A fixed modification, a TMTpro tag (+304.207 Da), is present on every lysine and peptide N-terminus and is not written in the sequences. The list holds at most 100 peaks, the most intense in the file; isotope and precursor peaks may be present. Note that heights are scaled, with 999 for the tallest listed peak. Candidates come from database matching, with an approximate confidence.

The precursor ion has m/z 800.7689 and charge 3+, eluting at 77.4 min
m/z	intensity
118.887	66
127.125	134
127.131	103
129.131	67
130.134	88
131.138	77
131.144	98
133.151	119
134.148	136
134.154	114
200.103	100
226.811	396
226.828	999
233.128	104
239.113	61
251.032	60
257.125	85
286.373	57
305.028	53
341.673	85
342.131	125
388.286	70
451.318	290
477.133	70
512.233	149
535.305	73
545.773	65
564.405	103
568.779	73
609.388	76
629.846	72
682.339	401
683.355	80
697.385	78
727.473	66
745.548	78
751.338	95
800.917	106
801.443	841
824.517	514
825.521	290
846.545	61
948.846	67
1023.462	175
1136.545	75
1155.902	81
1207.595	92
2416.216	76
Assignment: TEM(ox)PDELAQQIPYIK (prob. 0.99)
Modified residues: oxidation on M3
Molecular formula: C95[13C]14H176N20[15N]4O33S
Calculated mass: 2399.2903 Da
Intensity explained: 43%
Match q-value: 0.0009
Protein match: DNA polymerase I (polA, Q6MPP6)
Residues: 77-91
Taxon: Bdellovibrio bacteriovorus
Observed mass: 2399.285 Da
Explained peaks: y1 = 451.318 | y2 = 564.405 | y3 = 727.473 | y4 = 824.517 | b2 = 535.305 | b3 = 682.339 | b6 = 1023.462 | b7 = 1136.545 | b8 = 1207.595 | PDE internal = 342.131 | reporter = 127.125 | reporter = 127.131 | reporter = 129.131 | reporter = 130.134 | reporter = 131.138 | reporter = 131.144 | reporter = 133.151 | reporter = 134.148 | reporter = 134.154 | y4 isotope = 825.521

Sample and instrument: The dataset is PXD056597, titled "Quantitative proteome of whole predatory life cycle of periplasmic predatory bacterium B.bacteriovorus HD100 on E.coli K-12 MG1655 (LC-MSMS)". The sample comes from Bdellovibrio bacteriovorus HD100. Recorded for this sample: strain: HD100 and K-12 MG1655; material: cell pellet; genotype: wild type; medium: Ca/HEPES buffer. Digest: trypsin. The instrument used was Orbitrap Fusion Lumos.